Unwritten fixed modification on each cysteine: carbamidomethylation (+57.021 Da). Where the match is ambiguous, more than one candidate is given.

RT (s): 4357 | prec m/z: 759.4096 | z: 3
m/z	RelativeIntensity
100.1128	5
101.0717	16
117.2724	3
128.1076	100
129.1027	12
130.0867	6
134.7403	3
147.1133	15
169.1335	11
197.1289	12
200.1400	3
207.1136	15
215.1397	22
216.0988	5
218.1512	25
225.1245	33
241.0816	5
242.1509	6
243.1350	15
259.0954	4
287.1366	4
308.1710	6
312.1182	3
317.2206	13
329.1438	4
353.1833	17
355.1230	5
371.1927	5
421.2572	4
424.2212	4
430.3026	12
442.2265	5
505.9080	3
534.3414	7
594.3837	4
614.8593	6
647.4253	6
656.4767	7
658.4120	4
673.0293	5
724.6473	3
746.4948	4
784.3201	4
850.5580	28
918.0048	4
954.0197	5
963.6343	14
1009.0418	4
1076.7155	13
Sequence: [+42.0106]-ISQAEEEDQQLLGHLLLVAK, probability 90%
Mods: acetylation on the N-terminus | Theoretical neutral mass: 2275.2060 Da | Error: +0.4 ppm | Matched intensity: 80% | Backbone bonds with an ion: 11 of 19 | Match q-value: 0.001 | Protein match: Adenosine 5'-monophosphoramidase HINT2 (HINT2, Q9BX68) | Position in protein: 100-119
Peak annotations:
* 101.0717 = immonium Q
* 128.1076 = a1
* 129.1027 = y1-H2O
* 130.0867 = y1-NH3
* 147.1133 = y1
* 200.1400 = y2-H2O
* 215.1397 = a2
* 216.0988 = int. SQ
* 218.1512 = y2
* 225.1245 = b2-H2O
* 241.0816 = int. EE-H2O
* 242.1509 = int. QL
* 243.1350 = b2
* 259.0954 = int. EE
* 287.1366 = int. SQA
* 308.1710 = int. LGH
* 317.2206 = y3
* 353.1833 = b3-H2O
* 371.1927 = b3
* 421.2572 = int. LLGH
* 424.2212 = b4-H2O
* 430.3026 = y4
* 442.2265 = b4
* 594.3837 = y11-NH3++
* 656.4767 = y6
* 658.4120 = y12-NH3++
* 850.5580 = y8
* 918.0048 = y16++
* 963.6343 = y9
* 1009.0418 = y18-NH3++
* 1076.7155 = y10

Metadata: Species sampled: Homo sapiens. Recorded for this sample: run type: fraction series; material: kidney cortex biopsy, pooled; fraction: gel slice 22. The proteins underwent trypsin digestion. The peptides were measured on Q Exactive HF.